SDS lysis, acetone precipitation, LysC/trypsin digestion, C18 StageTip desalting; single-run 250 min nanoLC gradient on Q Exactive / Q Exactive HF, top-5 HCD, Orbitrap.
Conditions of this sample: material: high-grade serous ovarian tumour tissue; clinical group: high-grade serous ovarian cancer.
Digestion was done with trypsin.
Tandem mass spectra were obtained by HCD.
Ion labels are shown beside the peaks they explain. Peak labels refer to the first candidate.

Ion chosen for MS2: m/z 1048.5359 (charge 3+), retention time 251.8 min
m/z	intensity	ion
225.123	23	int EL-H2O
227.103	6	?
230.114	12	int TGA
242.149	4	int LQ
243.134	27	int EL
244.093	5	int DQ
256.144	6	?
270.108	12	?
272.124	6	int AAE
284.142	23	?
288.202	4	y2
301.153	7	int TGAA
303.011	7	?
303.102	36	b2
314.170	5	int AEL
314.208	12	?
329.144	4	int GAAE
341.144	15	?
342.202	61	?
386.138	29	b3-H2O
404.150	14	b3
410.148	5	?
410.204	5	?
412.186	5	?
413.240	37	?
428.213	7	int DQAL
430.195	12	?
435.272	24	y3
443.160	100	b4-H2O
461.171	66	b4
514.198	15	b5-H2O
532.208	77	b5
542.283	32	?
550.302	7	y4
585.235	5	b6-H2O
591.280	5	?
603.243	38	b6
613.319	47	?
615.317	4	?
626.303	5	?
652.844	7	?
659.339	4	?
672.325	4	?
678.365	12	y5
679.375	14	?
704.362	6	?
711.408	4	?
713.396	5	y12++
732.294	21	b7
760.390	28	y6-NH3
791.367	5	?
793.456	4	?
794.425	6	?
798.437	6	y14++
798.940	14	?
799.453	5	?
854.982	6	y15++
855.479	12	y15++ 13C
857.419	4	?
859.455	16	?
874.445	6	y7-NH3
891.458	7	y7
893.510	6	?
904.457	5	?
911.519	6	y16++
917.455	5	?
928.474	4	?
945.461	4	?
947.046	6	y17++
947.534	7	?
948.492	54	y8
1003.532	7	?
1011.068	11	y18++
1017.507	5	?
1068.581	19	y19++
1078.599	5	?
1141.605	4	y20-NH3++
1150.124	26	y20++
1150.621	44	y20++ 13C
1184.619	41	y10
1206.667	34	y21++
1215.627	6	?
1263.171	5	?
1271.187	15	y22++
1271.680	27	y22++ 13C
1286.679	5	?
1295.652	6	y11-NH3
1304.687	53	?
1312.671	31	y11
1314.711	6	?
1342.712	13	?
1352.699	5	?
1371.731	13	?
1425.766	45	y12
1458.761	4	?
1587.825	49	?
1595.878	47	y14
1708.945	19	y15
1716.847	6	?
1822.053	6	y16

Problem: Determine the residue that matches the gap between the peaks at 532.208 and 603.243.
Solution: That is a gap of 71.035, so it matches alanine (A) (residue mass 71.037).

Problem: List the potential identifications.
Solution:
#1 [Acetyl]-METGAAELYDQALLGILQHVGNVQDFLR | almost certain, 99%